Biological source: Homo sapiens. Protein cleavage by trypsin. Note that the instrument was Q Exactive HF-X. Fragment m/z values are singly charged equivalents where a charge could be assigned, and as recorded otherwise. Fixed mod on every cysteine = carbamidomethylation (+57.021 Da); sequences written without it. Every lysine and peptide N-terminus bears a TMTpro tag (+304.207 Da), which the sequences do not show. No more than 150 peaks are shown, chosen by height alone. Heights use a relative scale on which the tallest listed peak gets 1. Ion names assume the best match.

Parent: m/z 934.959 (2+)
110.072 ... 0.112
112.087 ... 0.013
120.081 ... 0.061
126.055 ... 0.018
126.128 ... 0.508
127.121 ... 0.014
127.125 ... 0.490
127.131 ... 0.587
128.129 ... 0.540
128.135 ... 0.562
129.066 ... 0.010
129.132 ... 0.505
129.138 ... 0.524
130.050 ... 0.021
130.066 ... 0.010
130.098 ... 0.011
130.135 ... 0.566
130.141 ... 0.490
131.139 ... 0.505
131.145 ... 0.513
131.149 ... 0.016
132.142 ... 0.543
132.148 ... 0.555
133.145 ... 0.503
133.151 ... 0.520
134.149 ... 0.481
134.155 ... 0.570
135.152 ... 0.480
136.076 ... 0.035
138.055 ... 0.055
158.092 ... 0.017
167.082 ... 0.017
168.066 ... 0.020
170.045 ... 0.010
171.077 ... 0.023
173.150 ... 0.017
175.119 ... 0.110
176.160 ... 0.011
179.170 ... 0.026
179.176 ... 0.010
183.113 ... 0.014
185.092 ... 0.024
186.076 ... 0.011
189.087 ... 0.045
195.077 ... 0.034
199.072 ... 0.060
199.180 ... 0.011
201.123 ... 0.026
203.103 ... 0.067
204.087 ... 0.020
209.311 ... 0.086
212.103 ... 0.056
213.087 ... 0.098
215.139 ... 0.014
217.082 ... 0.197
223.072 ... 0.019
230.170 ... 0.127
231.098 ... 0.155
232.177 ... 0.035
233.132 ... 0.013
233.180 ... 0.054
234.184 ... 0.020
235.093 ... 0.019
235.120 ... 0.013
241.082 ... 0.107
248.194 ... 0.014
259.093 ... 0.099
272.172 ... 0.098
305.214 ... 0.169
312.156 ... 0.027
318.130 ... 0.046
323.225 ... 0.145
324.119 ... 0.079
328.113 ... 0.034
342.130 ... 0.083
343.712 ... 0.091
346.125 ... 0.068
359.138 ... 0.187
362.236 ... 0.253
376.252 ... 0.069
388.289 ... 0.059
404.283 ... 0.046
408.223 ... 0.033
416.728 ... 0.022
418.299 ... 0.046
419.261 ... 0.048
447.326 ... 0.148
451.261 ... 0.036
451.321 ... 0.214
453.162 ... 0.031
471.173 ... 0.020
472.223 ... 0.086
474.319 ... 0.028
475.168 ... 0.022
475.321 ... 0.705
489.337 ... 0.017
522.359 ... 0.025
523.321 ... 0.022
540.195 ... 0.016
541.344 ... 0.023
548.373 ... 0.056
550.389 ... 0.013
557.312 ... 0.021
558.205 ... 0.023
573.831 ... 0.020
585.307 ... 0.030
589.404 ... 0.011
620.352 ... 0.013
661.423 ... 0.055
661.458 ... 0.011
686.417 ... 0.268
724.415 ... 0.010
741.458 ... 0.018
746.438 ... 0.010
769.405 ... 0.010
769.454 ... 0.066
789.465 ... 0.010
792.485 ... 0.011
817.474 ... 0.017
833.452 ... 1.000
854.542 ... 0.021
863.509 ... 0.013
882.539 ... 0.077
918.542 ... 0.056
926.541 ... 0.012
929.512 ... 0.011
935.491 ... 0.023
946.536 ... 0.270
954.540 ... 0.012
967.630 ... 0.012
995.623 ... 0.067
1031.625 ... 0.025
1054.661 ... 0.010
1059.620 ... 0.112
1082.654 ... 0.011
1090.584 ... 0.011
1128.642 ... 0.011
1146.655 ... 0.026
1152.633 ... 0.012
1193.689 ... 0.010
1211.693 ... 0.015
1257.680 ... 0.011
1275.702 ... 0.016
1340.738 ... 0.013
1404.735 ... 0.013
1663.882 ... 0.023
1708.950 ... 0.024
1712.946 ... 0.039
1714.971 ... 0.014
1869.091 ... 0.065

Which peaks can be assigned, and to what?
235.093 [y2+ +ES]; 362.236 [b1+ +G]; 475.321 [b2+ +I]; 686.417 [b4+ +PN]; 833.452 [b5+ +M[Oxidation]]; 946.536 [b6+ +L]; 1059.620 [b7+ +L]; 1146.655 [b8+ +S]; 1275.702 [b9+ +E]; 1404.735 [b10+ +E]; 217.082 [y2-H2O+]; 318.130 [y3-H2O+]; 769.454 [b5-CH4SO+]; 882.539 [b6-CH4SO+]; 929.512 [b6-NH3+]; 995.623 [b7-CH4SO+]; 1082.654 [b8-CH4SO+]; 1128.642 [b8-H2O+]; 1211.693 [b9-CH4SO+]; 1257.680 [b9-H2O+]; 1340.738 [b10-CH4SO+]; 447.326 [a2+]; 918.542 [a6+]; 1031.625 [a7+]; 183.113 [internal LS-H2O]; 201.123 [internal LS]; 203.103 [internal ET-CO]; 212.103 [internal PN]; 213.087 [internal ET-H2O]; 231.098 [internal ET]; 241.082 [internal EE-H2O]; 259.093 [internal EE]; 328.113 [internal SEE-H2O]; 346.125 [internal SEE]; 359.138 [internal PNM[Oxidation]]; 472.223 [internal IPNM[Oxidation]]; 475.168 [internal SEEE]; 585.307 [internal PNM[Oxidation]LL]; 305.214 [intact tag]; 126.128 [tag reporter]; 127.121 [tag reporter]; 127.125 [tag reporter]; 127.131 [tag reporter]; 128.129 [tag reporter]; 128.135 [tag reporter]; 129.132 [tag reporter]; 129.138 [tag reporter]; 130.135 [tag reporter]; 130.141 [tag reporter]; 131.139 [tag reporter]; 131.145 [tag reporter]; 131.149 [tag reporter]; 132.142 [tag reporter]; 132.148 [tag reporter]; 133.145 [tag reporter]; 133.151 [tag reporter]; 134.149 [tag reporter]; 134.155 [tag reporter]; 135.152 [tag reporter]

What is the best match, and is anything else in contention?
GIPNM[Oxidation]LLSEEETES (confident)

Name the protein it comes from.
Multifunctional methyltransferase subunit TRM112-like protein (TRMT112, Q9UI30), residues 112 to 125.

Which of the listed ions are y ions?
y2.

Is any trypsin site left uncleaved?
The peptide contains none.

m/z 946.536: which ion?
The ion b6+ gives the peak at m/z 946.536; it corresponds to the first 6 residues (GIPNML), charge 1+.